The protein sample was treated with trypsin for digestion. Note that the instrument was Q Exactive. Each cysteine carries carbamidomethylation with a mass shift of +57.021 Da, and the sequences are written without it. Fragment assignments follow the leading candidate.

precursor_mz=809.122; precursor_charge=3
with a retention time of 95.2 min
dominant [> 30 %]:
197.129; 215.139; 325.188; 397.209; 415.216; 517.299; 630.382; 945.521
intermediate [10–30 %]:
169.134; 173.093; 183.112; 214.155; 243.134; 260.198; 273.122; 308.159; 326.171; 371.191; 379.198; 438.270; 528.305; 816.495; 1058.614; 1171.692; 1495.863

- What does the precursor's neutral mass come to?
  The value is 2424.344 Da, the product of (m/z − 1.00728) and 3.

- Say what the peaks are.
    260.198 y2 +LK
  517.299 y4 +QE
  630.382 y5 +L
  816.495 y7 +SV
  945.521 y8 +E
  1058.614 y9 +L
  1171.692 y10 +L
  1495.863 y13 +PVQ
  243.134 b2 +EI
  415.216 b4 +TA
  528.305 b5 +I
  326.171 b3-18
  397.209 b4-18
  215.139 a2
  169.134 int(VP-28)
  173.093 int(TA)
  197.129 int(VP)
  325.188 int(PVQ)
  371.191 int(LQE)
  438.270 int(PVQL)

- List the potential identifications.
  EITAIESSVPVQLLESVLQELK
Conf.: 99%

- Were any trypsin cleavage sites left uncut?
  None were missed.

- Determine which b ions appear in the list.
  b2, b4 and b5.